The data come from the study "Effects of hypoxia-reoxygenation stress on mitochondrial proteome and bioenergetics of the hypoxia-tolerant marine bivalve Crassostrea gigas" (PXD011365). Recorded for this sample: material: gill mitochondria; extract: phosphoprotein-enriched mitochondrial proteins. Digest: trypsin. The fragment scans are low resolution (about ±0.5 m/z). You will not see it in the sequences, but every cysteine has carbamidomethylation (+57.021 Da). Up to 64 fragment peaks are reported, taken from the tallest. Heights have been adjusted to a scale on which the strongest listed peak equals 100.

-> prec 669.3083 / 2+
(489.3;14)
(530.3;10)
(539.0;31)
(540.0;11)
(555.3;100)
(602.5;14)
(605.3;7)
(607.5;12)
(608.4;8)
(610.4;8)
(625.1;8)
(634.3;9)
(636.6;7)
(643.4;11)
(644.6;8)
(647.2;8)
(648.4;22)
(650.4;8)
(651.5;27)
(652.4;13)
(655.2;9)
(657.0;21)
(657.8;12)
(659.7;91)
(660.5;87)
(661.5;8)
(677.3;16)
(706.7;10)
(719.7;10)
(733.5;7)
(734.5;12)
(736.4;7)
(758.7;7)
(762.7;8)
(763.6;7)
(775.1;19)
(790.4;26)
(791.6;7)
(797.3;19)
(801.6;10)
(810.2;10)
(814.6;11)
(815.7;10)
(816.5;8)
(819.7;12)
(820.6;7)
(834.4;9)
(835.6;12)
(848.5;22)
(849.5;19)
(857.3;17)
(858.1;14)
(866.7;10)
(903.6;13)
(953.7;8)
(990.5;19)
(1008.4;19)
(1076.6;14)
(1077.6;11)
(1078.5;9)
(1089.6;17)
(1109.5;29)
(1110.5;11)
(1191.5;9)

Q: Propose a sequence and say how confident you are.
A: DITCDMLNDIK 99%

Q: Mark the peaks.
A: 489.3 = y4; 555.3 = y9(2+); 602.5 = y5; 605.3 = b5; 733.5 = y6; 736.4 = b6; 848.5 = y7; 990.5 = y8-H2O; 1008.4 = y8; 1109.5 = y9; 1110.5 = y9 13C; 1191.5 = b10